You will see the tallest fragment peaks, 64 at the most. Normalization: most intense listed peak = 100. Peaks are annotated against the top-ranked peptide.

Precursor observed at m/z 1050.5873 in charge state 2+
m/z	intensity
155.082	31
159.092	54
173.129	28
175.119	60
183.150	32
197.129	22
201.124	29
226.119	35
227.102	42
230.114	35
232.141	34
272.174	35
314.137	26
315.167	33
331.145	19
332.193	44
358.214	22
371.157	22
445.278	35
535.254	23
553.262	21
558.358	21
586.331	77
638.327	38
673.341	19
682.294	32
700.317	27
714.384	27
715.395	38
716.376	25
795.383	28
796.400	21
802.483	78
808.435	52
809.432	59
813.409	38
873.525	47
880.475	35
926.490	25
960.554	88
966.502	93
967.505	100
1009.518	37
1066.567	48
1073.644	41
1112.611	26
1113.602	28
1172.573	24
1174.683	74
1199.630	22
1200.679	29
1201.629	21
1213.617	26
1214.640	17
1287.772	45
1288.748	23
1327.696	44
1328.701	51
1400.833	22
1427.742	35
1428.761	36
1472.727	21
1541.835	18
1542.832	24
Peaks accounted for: y_3 = 332.193; y_4 = 445.278; y_5 = 558.358; y_7 = 802.483; y_8 = 873.525; y_9 = 960.554; y_10 = 1073.644; y_11 = 1174.683; y_12 = 1287.772; y_13 = 1400.833; b_4 = 371.157; b_7 = 700.317; b_8 = 813.409; b_9 = 926.490; b_15 = 1542.832; y_3-NH3 = 315.167; b_6-H2O = 553.262; b_7-H2O = 682.294; b_8-H2O = 795.383; b_10-H2O = 1009.518; internal-PES = 314.137; internal-PFL = 358.214
Possible sequences:
1. SGPESLELLTLSAPFLIQGK (confidence 0.99)
PTMs: none
Elemental formula: C96H158N22O30
Calculated monoisotopic mass: 2099.1514 Da
Precursor error: +4.1 ppm
Bonds covered: 11 of 19
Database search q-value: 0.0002
Order not fixed by the main ion series: S1-E4, S5-E7, P14-F15, Q18-K20

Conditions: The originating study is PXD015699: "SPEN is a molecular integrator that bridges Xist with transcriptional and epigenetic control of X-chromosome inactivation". Sample origin: Mus musculus. Experimental condition: material: nuclear extract; extract: GFP-trap immunoprecipitate. Proteolysis was carried out with trypsin. These are HCD spectra acquired on Q Exactive HF-X.